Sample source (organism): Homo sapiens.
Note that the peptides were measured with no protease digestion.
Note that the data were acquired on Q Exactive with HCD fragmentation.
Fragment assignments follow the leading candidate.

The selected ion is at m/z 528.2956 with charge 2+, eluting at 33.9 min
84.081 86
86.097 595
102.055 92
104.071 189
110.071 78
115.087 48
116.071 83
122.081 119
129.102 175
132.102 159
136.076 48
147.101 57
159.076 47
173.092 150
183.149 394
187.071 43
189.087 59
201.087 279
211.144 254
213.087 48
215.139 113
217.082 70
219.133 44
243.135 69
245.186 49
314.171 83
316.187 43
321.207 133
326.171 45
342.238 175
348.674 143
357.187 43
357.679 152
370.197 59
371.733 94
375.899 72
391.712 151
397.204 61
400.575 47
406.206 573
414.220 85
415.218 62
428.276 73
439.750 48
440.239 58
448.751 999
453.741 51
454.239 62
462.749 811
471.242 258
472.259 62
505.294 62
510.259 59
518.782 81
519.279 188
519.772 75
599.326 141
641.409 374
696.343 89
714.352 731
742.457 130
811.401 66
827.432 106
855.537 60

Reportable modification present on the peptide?
No, there is none to report.

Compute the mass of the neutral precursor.
Take the m/z, subtract 1.00728, multiply what remains by 2, and you get 1054.577 Da.

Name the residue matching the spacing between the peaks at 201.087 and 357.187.
The gap equals 156.100 and corresponds to arginine (R), which has a residue mass of 156.101.

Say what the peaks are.
* 132.102 = y1
* 245.186 = y2
* 342.238 = y3
* 201.087 = b2
* 357.187 = b3
* 599.326 = b5
* 714.352 = b6
* 357.679 = b6^2
* 811.401 = b7
* 406.206 = b7^2
* 462.749 = b8^2
* 696.343 = b6-18
* 348.674 = b6-18^2
* 397.204 = b7-18^2
* 453.741 = b8-18^2
* 454.239 = b8-17^2
* 173.092 = a2
* 183.149 = internal PI-28
* 211.144 = internal PI
* 213.087 = internal DP
* 326.171 = internal DPI
* 84.081 = immonium K-17
* 86.097 = immonium L/I
* 102.055 = immonium E

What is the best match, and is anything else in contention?
- AERNKDPIL (confidence 99%)

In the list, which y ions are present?
y1, y2 and y3.

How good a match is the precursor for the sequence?
By calculation the m/z is 528.2958, which means an error of -0.4 ppm.

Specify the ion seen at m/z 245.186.
The ion observed at m/z 245.186 is y2. It represents the last 2 residues (IL), charge 1+.

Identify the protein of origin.
Methyltransferase-like 26 (METTL26, Q96S19), residues 7 to 15.